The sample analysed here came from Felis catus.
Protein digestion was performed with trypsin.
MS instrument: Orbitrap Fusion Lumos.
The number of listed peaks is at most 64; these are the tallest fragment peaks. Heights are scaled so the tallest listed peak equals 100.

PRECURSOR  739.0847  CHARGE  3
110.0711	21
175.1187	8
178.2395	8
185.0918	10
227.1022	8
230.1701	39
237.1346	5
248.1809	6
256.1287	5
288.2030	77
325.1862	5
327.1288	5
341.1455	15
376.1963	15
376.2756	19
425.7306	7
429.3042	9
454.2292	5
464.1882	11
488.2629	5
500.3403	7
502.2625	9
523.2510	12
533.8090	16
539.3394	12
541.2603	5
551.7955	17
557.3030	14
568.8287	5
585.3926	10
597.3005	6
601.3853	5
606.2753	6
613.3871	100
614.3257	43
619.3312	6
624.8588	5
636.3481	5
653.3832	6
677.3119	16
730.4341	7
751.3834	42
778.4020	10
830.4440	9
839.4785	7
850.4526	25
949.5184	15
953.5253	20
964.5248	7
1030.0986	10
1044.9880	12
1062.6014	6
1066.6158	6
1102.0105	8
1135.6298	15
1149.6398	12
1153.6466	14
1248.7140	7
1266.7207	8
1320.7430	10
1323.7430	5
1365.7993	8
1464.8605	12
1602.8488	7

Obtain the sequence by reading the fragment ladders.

The 3+ precursor ion, m/z 739.0847, has neutral mass 2214.232 Da.

From a start of water plus a proton (19.018), the y ions read from the C-terminal end:
y1 175.1187: +156.1009 = R
y2 288.2030: +113.0843 = L/I
y(n) 557.3030: +269.1000 = a gap that this step does not resolve
y(n) 614.3257: +57.0227 = G
y(n) 751.3834: +137.0577 = H
y(n) 850.4526: +99.0692 = V
y(n) 949.5184: +99.0658 = V
y(n) 1062.6014: +113.0830 = L/I
y(n) 1149.6398: +87.0384 = S
y(n) 1602.8488: +453.2090 = a gap that this step does not resolve
From: last y ion; to: whole peptide (MH+); difference: 612.39 = a gap that this step does not resolve

Start at 1.007 (a proton) and follow the b series from the N-terminus:
b2 185.0918: +184.0845 = possibly P + S
b3 256.1287: +71.0369 = A
b4 613.3871: +357.2584 = K(+229.16)
b6 839.4785: +226.0914 = possibly E + P
b7 953.5253: +114.0468 = N
b8 1066.6158: +113.0905 = L/I
b9 1153.6466: +87.0308 = S
b10 1266.7207: +113.0741 = L/I
b11 1365.7993: +99.0786 = V
b12 1464.8605: +99.0612 = V

Sequence with mass gaps: {184.0845}AK[TMT6plex]{226.0914}NLSLVVHG{269.1000}LR. I and L are not distinguished.

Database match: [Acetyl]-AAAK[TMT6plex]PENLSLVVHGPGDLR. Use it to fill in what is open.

[Acetyl]-AA weighs 184.085, for the gap of 184.0845.
PE weighs 226.095, for the gap of 226.0914.
PGD weighs 269.101, for the gap of 269.1000.
Whole peptide: calculated 2214.232 Da, measured 2214.232.

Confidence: 99%
Matched peaks:
mz,ion
613.3871,b4
288.2030,y2
614.3257,y6
751.3834,y7
230.1701,tag ion
850.4526,y8
110.0711,Imm-H
953.5253,b7
533.8090,b8++
949.5184,y9
1135.6298,b9-H2O
341.1455,int PEN
376.1963,y7++
1153.6466,b9
557.3030,y5
1149.6398,y11
1464.8605,b12
585.3926,a4
185.0918,b2
429.3042,int AK[TMT6plex]
1266.7207,b10
175.1187,y1
1365.7993,b11
227.1022,int PE
1602.8488,y15
1248.7140,b10-H2O
425.7306,y8++
839.4785,b6
964.5248,b17++
500.3403,int AAK[TMT6plex]
1062.6014,y10
597.3005,y6-NH3
1066.6158,b8
624.8588,b10-H2O++
454.2292,int PENL
237.1346,int VH
327.1288,int GPGD
256.1287,b3
541.2603,int PENLS